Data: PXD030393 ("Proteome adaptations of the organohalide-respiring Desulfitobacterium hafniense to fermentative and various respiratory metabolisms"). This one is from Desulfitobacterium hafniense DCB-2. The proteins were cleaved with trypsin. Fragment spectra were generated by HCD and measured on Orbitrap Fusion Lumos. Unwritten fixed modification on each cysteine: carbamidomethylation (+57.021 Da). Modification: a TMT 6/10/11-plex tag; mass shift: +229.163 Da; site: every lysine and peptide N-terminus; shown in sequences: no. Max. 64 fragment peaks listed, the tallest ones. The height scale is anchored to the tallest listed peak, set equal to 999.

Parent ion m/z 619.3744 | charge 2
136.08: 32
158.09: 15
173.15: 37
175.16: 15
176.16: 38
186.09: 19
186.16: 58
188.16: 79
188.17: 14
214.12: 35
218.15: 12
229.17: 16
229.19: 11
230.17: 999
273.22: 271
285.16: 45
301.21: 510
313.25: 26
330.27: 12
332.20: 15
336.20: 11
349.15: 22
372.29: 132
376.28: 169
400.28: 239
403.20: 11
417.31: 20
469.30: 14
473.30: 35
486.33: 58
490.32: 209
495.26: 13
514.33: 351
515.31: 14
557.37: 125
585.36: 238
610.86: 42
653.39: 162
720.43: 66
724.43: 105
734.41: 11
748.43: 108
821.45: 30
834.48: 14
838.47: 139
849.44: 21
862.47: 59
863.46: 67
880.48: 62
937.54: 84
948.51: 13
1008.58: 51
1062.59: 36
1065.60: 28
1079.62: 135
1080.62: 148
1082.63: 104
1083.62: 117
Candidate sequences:
1. AVNAYNK (99%)
Mods: only the fixed ones
Molecular formula: C50[13C]8H94N12[15N]2O15
Calculated monoisotopic mass: 1236.7232 Da
Precursor error: +8.9 ppm
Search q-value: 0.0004
Protein: Extracellular ligand-binding receptor (Dhaf_4926, B8G0I4)
Protein's organism: Desulfitobacterium hafniense
Order not shown by the fragments: none
Peak assignments:
  376.28 y1
  490.32 y2
  653.39 y3
  724.43 y4
  838.47 y5
  937.54 y6
  301.21 b1
  400.28 b2
  514.33 b3
  585.36 b4
  748.43 b5
  862.47 b6
  473.30 y2-NH3
  821.45 y5-NH3
  273.22 a1
  372.29 a2
  486.33 a3
  557.37 a4
  720.43 a5
  834.48 a6
  610.86 precursor-NH3^2
  158.09 int. NA-CO
  186.09 int. NA
  214.12 int. VN
  285.16 int. VNA
  349.15 int. NAY
  136.08 immonium Y
  230.17 intact tag